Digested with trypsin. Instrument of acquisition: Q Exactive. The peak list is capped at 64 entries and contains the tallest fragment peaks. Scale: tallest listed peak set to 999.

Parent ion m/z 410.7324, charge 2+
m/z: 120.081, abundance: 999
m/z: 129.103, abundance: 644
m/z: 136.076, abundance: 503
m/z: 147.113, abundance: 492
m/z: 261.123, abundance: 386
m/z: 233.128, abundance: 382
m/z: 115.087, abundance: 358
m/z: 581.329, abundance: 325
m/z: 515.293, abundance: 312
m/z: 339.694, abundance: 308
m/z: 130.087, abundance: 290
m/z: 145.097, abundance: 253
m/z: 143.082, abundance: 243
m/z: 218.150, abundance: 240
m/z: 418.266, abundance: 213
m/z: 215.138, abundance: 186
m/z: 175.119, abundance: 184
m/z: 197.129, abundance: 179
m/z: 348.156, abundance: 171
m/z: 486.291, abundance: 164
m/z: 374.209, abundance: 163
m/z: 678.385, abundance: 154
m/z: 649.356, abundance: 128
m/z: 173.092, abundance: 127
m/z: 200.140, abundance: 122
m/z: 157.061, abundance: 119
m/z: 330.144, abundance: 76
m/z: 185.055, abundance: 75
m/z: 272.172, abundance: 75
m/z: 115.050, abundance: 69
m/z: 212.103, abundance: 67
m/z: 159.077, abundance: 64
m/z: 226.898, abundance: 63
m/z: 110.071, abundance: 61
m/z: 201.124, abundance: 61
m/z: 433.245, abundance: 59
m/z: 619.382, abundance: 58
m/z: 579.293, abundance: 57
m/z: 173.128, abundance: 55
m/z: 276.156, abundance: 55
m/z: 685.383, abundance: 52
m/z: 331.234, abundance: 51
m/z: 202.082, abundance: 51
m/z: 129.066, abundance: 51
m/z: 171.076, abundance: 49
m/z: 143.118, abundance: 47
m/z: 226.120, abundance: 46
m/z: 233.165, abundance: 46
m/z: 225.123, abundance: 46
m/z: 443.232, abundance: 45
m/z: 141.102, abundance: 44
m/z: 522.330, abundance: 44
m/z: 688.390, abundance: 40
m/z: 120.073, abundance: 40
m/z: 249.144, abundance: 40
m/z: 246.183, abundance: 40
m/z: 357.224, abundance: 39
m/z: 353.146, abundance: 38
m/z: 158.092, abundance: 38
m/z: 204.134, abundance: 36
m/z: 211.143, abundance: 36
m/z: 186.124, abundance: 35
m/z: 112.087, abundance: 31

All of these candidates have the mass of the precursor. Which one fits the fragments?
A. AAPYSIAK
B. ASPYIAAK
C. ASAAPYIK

A = AAPYSIAK. Matched b and y ion counts: 8 for A, 3 for B and 2 for C.

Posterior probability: 0.99
Explained peaks: 147.11 = y1 +K; 218.15 = y2 +A; 331.23 = y3 +I; 418.27 = y4 +S; 581.33 = y5 +Y; 678.39 = y6 +P; 339.69 = y6²⁺; 143.08 = b2 +AA; 129.10 = y1-H2O; 130.09 = y1-NH3; 200.14 = y2-H2O; 201.12 = y2-NH3; 115.09 = a2; 330.14 = int PYS-H2O; 348.16 = int PYS; 136.08 = imm(Y)